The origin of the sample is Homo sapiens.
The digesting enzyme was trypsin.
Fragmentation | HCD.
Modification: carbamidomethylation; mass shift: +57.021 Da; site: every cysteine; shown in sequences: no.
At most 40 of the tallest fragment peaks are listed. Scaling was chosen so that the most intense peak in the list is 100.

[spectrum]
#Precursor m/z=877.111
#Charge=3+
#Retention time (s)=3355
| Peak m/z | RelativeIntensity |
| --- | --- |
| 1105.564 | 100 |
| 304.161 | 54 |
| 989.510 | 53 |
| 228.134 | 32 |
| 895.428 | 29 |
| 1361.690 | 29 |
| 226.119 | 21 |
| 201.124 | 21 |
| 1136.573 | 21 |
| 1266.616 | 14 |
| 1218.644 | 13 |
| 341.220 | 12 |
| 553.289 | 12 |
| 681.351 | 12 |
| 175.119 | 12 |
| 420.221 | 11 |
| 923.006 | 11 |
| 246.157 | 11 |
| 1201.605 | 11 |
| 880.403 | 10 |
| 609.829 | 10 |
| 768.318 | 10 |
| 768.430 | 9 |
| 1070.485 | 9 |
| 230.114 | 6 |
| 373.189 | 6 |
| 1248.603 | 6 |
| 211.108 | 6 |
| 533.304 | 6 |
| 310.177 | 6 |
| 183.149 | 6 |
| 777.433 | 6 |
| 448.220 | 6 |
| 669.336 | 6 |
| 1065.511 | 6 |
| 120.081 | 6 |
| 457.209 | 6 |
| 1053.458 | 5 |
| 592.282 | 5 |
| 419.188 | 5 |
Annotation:
175.119: y1
211.108: b2-NH3
228.134: b2
304.161: y2
419.188: y3
448.220: y7++
457.209: b4
553.289: y9++
609.829: y10++
669.336: y5
768.318: b7-NH3
895.428: y7
923.006: y16++
1053.458: b10-NH3
1070.485: b10
1105.564: y9
1201.605: y21++
1218.644: y10
First choice: LNNDDNVDGLLVQ(deam)LPLPEHIDER
Match probability: 55%
Alternatives: LNNDDNVDGLLVQLPLPEHIDER at M+1 40%
A deamidated peptide is hard to tell from a heavier isotope of the unmodified one.
Protein match: Bifunctional methylenetetrahydrofolate dehydrogenase/cyclohydrolase, mitochondrial (MTHFD2, P13995) | Location: 120-142 | Precursor neutral mass: 2628.311 Da